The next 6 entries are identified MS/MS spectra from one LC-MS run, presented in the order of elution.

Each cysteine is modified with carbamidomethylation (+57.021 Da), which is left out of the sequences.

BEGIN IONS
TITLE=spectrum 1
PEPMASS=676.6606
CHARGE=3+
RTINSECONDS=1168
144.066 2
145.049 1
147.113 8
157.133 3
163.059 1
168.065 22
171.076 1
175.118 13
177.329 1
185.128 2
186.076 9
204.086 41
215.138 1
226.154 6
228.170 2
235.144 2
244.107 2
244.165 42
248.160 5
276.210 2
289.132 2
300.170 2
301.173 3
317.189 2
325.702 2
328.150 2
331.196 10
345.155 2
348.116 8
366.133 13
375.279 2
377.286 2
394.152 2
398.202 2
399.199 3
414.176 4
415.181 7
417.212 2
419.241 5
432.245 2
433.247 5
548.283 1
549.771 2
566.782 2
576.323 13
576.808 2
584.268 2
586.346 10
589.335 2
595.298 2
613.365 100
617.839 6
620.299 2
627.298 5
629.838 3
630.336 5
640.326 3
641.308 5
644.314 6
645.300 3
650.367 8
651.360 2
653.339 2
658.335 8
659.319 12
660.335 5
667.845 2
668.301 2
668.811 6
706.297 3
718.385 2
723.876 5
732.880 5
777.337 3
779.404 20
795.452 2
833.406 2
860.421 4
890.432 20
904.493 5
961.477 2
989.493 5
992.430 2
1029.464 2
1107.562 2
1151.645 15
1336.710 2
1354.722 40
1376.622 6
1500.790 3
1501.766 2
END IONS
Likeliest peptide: TFNIKNDFTASEEEQVR, 90%
Share of listed intensity explained: 9%
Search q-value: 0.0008
Fragment annotation: 175.118 y1, 660.335 y5, 890.432 y15²⁺, 718.385 b6, 833.406 b7, 417.212 b7²⁺, 620.299 b11²⁺, 345.155 b3-H2O, 586.346 b5-H2O

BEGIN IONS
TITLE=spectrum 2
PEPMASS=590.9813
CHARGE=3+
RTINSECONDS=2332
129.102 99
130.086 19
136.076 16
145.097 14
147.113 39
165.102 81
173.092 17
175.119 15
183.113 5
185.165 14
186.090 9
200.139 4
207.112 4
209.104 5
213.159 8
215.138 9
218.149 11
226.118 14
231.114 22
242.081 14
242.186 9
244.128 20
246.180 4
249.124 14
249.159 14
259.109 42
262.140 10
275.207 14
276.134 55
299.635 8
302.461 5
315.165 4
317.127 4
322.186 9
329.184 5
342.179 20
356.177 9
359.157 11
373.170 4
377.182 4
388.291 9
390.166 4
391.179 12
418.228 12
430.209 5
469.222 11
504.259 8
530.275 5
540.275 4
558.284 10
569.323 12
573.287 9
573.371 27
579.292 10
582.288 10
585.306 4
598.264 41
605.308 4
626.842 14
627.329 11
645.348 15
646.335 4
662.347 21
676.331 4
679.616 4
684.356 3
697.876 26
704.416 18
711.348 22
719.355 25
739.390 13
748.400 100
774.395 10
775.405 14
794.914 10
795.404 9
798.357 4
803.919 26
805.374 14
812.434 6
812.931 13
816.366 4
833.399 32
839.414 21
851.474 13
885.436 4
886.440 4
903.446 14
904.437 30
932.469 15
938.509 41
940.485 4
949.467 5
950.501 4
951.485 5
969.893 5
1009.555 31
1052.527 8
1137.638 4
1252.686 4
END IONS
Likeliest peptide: FQTAADKASFMGQLKK, 99%
Share of listed intensity explained: 48%
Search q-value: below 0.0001
Organism: Nasonia vitripennis
Fragment annotation: 147.113 y1, 275.207 y2, 388.291 y3, 573.371 y5, 704.416 y6, 851.474 y7, 938.509 y8, 1009.555 y9, 1137.638 y10, 569.323 y10²⁺, 1252.686 y11, 626.842 y11²⁺, 662.347 y12²⁺, 697.876 y13²⁺, 748.400 y14²⁺, 812.434 y15²⁺, 276.134 b2, 377.182 b3, 833.399 b8, 129.102 y1-H2O, 130.086 y1-NH3, 739.390 y14-H2O²⁺, 259.109 b2-NH3, 430.209 b4-H2O, 803.919 b15-H2O²⁺, 585.306 parent-NH3³⁺, 226.118 internal TAA-H2O, 244.128 internal TAA, 315.165 internal ADK, 317.127 internal MGQ, 359.157 internal TAAD

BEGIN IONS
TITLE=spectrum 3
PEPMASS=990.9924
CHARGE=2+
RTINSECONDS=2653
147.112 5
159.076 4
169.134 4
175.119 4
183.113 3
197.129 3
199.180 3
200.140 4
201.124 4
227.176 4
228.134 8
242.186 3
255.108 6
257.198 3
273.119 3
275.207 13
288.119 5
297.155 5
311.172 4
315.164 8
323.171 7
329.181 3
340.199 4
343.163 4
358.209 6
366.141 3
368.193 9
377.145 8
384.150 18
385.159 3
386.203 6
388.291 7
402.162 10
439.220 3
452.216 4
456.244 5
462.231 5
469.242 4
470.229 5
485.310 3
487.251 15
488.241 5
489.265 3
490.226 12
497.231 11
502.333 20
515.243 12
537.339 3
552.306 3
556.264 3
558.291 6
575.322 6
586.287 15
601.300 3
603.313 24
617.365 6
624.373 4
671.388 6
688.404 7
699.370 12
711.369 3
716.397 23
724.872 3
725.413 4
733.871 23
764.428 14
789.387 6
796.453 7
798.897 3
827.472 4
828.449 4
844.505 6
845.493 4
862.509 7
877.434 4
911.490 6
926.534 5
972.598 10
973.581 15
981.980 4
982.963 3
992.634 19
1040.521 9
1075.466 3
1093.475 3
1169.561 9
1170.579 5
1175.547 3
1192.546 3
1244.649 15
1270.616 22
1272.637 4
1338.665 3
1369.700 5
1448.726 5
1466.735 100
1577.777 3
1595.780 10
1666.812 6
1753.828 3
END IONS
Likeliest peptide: GGISAEPVTEEDATSYVKK, 99%
Share of listed intensity explained: 48%
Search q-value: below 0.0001
Fragment annotation: 147.112 y1, 275.207 y2, 537.339 y4, 624.373 y5, 725.413 y6, 796.453 y7, 911.490 y8, 1040.521 y9, 1169.561 y10, 1270.616 y11, 1369.700 y12, 1466.735 y13, 733.871 y13²⁺, 1595.780 y14, 1666.812 y15, 1753.828 y16, 877.434 y16²⁺, 228.134 b3, 315.164 b4, 386.203 b5, 515.243 b6, 711.369 b8, 257.198 y2-H2O, 1448.726 y13-H2O, 724.872 y13-H2O²⁺, 1577.777 y14-H2O, 789.387 y14-H2O²⁺, 297.155 b4-H2O, 368.193 b5-H2O, 497.231 b6-H2O, 200.140 a3, 358.209 a5, 487.251 a6, 981.980 parent-H2O²⁺, 159.076 internal SA, 169.134 internal PV-CO, 183.113 internal IS-H2O, 197.129 internal PV, 201.124 internal IS, 288.119 internal SAE, 329.181 internal GISA, 556.264 internal PVTEE

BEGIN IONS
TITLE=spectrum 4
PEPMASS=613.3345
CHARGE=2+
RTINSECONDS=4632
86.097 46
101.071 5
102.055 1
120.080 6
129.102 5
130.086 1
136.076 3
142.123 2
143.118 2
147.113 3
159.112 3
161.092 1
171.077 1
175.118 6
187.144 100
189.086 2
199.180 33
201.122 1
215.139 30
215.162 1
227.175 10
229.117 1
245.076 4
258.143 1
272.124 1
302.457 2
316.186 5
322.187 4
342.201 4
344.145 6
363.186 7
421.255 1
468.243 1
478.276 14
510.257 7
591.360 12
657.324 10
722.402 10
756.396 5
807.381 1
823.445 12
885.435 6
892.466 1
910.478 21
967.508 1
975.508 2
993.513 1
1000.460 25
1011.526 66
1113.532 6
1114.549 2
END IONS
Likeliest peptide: TITSTMLGVFR, 99%
Share of listed intensity explained: 68%
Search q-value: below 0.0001
Organism: Nasonia vitripennis
Fragment annotation: 175.118 y1, 322.187 y2, 421.255 y3, 478.276 y4, 591.360 y5, 722.402 y6, 823.445 y7, 910.478 y8, 1011.526 y9, 215.139 b2, 316.186 b3, 892.466 y8-H2O, 993.513 y9-H2O, 187.144 a2, 161.092 internal TS-CO, 171.077 internal TS-H2O, 189.086 internal TS, 86.097 Imm-L/I, 120.080 Imm-F
Another precursor seems to contribute: LLDEVFFSEK (2+), giving 147.113 y1, 227.175 b2, 342.201 b3, 363.186 y3, 510.257 y4, 657.324 y5, 756.396 y6, 885.435 y7, 1000.460 y8

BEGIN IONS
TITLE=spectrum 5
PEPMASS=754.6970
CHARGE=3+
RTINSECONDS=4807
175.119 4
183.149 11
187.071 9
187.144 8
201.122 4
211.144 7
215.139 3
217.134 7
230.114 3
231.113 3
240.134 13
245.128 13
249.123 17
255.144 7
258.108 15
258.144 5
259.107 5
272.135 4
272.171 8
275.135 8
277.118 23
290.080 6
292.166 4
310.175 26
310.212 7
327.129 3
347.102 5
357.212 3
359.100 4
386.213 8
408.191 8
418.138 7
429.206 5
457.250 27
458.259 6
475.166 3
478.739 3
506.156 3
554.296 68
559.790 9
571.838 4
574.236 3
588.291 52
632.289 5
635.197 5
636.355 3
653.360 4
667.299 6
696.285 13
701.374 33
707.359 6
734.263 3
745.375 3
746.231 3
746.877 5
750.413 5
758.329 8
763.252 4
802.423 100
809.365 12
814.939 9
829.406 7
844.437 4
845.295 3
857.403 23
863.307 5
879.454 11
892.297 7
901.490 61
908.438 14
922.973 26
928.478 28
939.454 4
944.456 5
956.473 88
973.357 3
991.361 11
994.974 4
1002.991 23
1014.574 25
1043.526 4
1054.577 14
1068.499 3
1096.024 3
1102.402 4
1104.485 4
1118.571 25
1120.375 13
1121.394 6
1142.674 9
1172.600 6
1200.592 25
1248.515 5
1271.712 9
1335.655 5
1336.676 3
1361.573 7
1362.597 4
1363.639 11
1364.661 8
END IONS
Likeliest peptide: AGECSEEEVEKIVTIMANPR, 99%
Share of listed intensity explained: 46%
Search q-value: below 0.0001
Fragment annotation: 175.119 y1, 272.171 y2, 386.213 y3, 457.250 y4, 588.291 y5, 701.374 y6, 802.423 y7, 901.490 y8, 1014.574 y9, 1142.674 y10, 571.838 y10²⁺, 1271.712 y11, 636.355 y11²⁺, 750.413 y13²⁺, 814.939 y14²⁺, 879.454 y15²⁺, 922.973 y16²⁺, 1002.991 y17²⁺, 1096.024 y19²⁺, 258.108 b3, 418.138 b4, 763.252 b7, 892.297 b8, 991.361 b9, 1361.573 b12, 255.144 y2-NH3, 973.357 b9-H2O, 1102.402 b10-H2O, 230.114 a3, 187.071 internal GE, 187.144 internal TI-CO, 201.122 internal VT, 215.139 internal TI, 240.134 internal EK-H2O, 258.144 internal EK, 290.080 internal EC, 347.102 internal GEC, 357.212 internal VEK, 475.166 internal SEEE, 506.156 internal ECSE
Another precursor seems to contribute: RDWWNVVPFYK (2+), giving 272.135 b2, 310.175 y2, 554.296 y4, 653.360 y5, 857.403 b6, 956.473 b7, 1200.592 b9

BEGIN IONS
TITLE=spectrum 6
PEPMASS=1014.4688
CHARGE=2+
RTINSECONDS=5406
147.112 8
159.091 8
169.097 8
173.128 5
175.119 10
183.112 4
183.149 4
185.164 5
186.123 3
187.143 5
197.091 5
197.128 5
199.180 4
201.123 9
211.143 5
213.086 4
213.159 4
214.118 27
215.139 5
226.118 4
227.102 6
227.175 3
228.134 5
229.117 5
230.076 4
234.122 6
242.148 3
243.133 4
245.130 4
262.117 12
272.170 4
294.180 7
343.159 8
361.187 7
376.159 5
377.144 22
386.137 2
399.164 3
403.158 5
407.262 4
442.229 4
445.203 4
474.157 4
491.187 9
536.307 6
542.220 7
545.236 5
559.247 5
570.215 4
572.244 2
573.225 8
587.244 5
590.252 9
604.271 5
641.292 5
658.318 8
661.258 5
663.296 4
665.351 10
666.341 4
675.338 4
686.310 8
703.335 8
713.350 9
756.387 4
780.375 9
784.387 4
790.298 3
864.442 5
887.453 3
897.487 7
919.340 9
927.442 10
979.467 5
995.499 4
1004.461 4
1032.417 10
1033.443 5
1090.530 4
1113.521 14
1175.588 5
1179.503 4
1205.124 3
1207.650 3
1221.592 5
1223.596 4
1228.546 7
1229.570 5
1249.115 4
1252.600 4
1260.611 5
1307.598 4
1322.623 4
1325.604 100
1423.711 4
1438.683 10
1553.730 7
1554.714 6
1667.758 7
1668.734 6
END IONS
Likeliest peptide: VNFNDLPDWFDEELFK, 99%
Share of listed intensity explained: 59%
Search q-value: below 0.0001
Organism: Nasonia vitripennis
Fragment annotation: 147.112 y1, 294.180 y2, 407.262 y3, 536.307 y4, 665.351 y5, 780.375 y6, 927.442 y7, 1113.521 y8, 1228.546 y9, 1325.604 y10, 663.296 y10²⁺, 1438.683 y11, 1553.730 y12, 1667.758 y13, 214.118 b2, 361.187 b3, 590.252 b5, 703.335 b6, 1307.598 y10-H2O, 197.091 b2-NH3, 572.244 b5-H2O, 573.225 b5-NH3, 686.310 b6-NH3, 186.123 a2, 183.149 internal LP-CO, 201.123 internal DL-CO, 211.143 internal LP, 213.086 internal PD, 215.139 internal EL-CO, 229.117 internal DL, 230.076 internal ND, 234.122 internal NF-CO, 243.133 internal EL, 262.117 internal NF, 343.159 internal NDL, 376.159 internal NFN, 377.144 internal FND, 399.164 internal PDW, 491.187 internal NFND, 661.258 internal PDWFD, 790.298 internal PDWFDE, 159.091 Imm-W

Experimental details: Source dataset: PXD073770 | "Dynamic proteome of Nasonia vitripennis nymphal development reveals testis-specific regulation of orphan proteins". Taxon: Nasonia vitripennis. Cleavage enzyme: trypsin. Instrument: Q Exactive HF.